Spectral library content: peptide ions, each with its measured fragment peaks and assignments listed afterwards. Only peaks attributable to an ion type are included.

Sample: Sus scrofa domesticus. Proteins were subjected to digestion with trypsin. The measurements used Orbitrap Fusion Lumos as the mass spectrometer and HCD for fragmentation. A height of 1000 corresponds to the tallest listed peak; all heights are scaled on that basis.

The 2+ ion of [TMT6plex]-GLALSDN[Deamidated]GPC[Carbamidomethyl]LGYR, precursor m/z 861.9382
136.075(74)(imm(Y))  158.092(58)(y1-NH3)  175.119(184)(y1)  230.170(1000)(cleaved tag)  259.196(48)(a1)  287.191(144)(b1)
315.112(58)(internal GPC[Carbamidomethyl])  372.281(113)(a2)  400.275(122)(b2)  443.318(44)(a3)  471.313(201)(b3)  584.397(59)(b4)
786.455(33)(b6)  822.391(243)(y7)  901.482(56)(b7)  937.418(41)(y8)  938.421(47)(y8 M+1)  958.502(48)(b8)
959.506(57)(b8 M+1)
ID confidence: 99%